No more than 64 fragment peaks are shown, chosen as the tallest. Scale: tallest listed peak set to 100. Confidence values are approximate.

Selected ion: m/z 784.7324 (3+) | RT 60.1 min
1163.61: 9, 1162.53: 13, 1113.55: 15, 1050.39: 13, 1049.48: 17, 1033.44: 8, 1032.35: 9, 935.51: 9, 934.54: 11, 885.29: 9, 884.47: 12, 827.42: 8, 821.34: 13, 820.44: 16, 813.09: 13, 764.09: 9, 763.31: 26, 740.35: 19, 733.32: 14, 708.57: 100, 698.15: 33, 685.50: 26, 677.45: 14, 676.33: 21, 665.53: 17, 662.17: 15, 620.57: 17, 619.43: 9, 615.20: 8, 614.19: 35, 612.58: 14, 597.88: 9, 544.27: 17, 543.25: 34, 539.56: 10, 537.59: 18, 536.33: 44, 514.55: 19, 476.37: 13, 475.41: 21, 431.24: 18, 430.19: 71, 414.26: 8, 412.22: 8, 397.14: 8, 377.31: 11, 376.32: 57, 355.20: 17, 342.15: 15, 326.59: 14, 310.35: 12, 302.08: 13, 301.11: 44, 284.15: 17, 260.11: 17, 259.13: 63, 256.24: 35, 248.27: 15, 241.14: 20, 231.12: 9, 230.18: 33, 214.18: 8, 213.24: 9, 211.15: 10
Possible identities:
1. (tmt)-ARLSNGDTYEGSYEFGK(tmt) 0.45
Peak identities: 301.11 b1; 355.20 y4++; 376.32 y1; 377.31 y1 13C; 763.31 y11++

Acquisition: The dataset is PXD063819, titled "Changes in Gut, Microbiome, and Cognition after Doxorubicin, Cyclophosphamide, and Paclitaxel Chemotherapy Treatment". The sample material stems from Mus musculus. The enzyme used for digestion was trypsin. The experiment used Orbitrap Eclipse as its mass spectrometer. Low-resolution MS/MS; allow 0.5 m/z on fragment masses.